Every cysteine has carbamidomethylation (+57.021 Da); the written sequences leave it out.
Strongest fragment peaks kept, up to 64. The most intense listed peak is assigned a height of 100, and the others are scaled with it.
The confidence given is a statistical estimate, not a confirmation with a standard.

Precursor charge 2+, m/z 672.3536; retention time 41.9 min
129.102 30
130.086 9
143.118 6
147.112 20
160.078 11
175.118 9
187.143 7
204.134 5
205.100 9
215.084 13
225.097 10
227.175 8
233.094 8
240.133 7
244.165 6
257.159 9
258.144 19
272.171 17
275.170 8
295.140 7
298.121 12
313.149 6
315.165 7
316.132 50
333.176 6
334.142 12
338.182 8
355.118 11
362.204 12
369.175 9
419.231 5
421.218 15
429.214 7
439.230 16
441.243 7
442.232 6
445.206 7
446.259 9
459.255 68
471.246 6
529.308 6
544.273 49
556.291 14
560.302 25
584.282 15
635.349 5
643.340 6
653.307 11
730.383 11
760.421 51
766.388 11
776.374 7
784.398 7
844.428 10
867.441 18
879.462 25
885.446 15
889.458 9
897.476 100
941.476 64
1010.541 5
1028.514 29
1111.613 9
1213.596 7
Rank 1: MTTIHSITPSQK (0.99)
Molecular formula: C57H98N16O19S; Share of listed intensity explained: 63%; Backbone bonds with an ion: 9 of 11; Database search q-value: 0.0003; Specificity: one end was not made by the enzyme; Order not fixed by the main ion series: M1-T2, S6-I7
Matched peaks: y1 +K 147.112, y2 +Q 275.170, y3 +S 362.204, y4 +P 459.255, y5 +T 560.302, y7 +SI 760.421, y8 +H 897.476, y10 +TI 1111.613, b2 +MT 233.094, b3 +T 334.142, b5 +IH 584.282, b7 +SI 784.398, b8 +T 885.446, y1-H2O 129.102, y1-NH3 130.086, y2-H2O 257.159, y2-NH3 258.144, y4-H2O 441.243, y4-NH3 442.232, y8-H2O 879.462, b2-H2O 215.084, b3-H2O 316.132, b4-H2O 429.214, b6-H2O 653.307, b7-H2O 766.388, b8-H2O 867.441, a2 205.100, a5 556.291, HS internal 225.097, PSQ-H2O internal 295.140, PSQ internal 313.149, IHS internal 338.182, TIHS internal 439.230

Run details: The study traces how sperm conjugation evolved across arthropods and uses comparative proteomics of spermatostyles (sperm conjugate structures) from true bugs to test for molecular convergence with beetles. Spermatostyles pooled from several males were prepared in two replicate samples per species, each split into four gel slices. Spermatostyles microdissected from seminal vesicles, sperm removed, solubilised in Laemmli buffer, separated by SDS-PAGE into 4 slices, in-gel trypsin digestion; nanoLC C18 90 min gradient on Orbitrap Fusion Lumos, data-dependent top-20 CID MS/MS. Sample details: organism: Cuerna striata; material: spermatostyles (pooled from several males); extract: SDS-PAGE gel slice, in-gel tryptic digest; fraction: gel slice 4. The digesting enzyme was trypsin. For these measurements the instrument was Orbitrap Fusion Lumos.